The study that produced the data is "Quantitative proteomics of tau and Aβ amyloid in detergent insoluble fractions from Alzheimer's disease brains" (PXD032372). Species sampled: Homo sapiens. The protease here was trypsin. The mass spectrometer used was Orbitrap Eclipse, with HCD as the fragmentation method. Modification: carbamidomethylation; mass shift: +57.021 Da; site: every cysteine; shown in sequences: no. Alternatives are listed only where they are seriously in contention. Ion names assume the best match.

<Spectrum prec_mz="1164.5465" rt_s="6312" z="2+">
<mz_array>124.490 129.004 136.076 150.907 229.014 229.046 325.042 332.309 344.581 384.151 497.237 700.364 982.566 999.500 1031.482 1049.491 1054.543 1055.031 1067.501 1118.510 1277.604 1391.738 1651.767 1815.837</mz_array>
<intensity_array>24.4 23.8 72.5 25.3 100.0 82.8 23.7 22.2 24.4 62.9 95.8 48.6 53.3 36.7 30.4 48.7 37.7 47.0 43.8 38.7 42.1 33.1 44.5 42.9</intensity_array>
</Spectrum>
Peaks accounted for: 700.364 = y6 | 1049.491 = y9 +DSF | 1277.604 = y11 +EV | 1651.767 = y14 +CTL | 1031.482 = y9-H2O | 384.151 = b4-NH3 | 497.237 = b5-NH3 | 136.076 = immonium Y
Ranking:
#1 QSANLYCTLEVDSFGYFVSK (0.60)
#2 other (0.40)
Neutral mass: 2327.078 Da